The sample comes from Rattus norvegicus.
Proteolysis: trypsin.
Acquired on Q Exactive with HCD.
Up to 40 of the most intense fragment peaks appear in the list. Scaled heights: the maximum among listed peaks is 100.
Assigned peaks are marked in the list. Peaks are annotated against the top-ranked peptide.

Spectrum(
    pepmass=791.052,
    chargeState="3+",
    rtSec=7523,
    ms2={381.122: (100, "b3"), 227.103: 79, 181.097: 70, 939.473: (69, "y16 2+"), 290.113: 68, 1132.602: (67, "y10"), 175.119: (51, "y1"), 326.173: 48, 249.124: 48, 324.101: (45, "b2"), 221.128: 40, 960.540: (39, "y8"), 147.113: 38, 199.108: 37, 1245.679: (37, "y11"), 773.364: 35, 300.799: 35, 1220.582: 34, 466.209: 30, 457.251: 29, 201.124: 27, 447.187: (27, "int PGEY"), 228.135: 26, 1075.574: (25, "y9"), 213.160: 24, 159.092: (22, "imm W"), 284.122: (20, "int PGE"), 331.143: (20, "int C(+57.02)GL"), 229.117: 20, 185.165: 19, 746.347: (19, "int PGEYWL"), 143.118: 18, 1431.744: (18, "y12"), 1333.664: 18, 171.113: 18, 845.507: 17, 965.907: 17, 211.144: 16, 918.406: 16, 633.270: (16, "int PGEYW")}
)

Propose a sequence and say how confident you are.
1) YC(+57.02)GLPGEYWLGN(+0.98)DKISQLTR (confident, 98%)

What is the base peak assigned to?
The ion b3 accounts for m/z 381.122: the first 3 residues (YCG), charge 1+.

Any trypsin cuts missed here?
1 found, after K14.